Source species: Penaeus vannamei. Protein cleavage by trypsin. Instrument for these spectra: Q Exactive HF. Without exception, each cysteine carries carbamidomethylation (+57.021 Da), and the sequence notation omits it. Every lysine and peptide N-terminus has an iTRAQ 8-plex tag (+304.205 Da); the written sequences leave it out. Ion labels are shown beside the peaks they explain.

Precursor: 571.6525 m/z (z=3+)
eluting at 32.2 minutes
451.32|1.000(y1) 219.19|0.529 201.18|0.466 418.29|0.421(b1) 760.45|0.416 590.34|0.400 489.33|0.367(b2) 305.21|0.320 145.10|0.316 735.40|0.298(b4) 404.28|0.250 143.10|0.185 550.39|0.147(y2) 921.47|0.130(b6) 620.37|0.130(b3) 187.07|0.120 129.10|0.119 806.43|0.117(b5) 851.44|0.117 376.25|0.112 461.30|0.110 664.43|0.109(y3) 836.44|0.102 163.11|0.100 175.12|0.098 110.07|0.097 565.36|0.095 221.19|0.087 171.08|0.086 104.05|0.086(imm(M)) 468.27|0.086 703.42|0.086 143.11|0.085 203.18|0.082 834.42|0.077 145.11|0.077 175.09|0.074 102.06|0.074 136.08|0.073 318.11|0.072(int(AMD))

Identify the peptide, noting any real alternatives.
LAMDADQNVK (very strong, 99%)

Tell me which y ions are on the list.
y1, y2 and y3.

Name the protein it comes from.
Protein VAC14 homolog (C7M84_020553, A0A3R7LX59), residues 141 to 150.

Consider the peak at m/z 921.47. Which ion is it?
m/z 921.47 is assigned as b6, that is, the first 6 residues (LAMDAD), charge 1+.

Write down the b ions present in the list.
b1, b2, b3, b4, b5 and b6.